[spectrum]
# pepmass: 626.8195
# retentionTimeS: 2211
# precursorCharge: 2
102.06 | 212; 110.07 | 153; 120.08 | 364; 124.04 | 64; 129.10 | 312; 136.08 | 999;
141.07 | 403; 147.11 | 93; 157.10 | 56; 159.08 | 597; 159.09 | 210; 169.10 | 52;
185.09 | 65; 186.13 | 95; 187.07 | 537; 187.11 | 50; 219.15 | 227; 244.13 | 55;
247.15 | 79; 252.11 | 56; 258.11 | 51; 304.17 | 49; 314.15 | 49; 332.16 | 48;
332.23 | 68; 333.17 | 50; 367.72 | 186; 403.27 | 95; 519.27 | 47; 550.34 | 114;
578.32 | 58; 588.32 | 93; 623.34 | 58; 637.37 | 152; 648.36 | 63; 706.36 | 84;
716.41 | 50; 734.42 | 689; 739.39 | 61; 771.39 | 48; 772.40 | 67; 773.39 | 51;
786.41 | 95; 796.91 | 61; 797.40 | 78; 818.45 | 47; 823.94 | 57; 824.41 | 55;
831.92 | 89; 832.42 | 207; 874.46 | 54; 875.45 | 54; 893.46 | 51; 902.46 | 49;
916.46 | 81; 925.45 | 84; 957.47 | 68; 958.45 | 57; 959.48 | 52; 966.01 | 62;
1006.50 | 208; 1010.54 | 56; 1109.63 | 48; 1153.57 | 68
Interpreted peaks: 102.06 = imm. E, 120.08 = imm. F, 129.10 = y1-H2O, 136.08 = imm. Y, 147.11 = y1, 219.15 = a2, 247.15 = b2, 304.17 = b3, 623.34 = y5, 786.41 = y6, 1006.50 = y8, 1153.57 = y9
Best candidate: VFGYYFELSK
Assignment confidence: near certain, 99%
Chemical formula: C63H85N11O16 | Calculated monoisotopic mass: 1251.6176 Da | Mass error: +5.5 ppm | Matched intensity: 32% | Protein: DNA mismatch repair protein MutS (mutS, A0A4P6HQQ4) | Protein positions: 478-487 | Residues whose order the peaks leave open: F6-S9
Apparently also in the isolation window: GEADVDKLEWGALNVHNPAVYLPSFAGKK/5 at m/z 625.93, with 187.07 = b2, 258.11 = b3, 332.23 = y3, 403.27 = y4, 550.34 = y5, 637.37 = y6, 734.42 = y7

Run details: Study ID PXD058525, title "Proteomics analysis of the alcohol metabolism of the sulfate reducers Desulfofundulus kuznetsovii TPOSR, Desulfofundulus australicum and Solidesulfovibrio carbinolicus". Proteolytic enzyme: trypsin. Fragmentation: HCD; instrument: Orbitrap Exploris 480.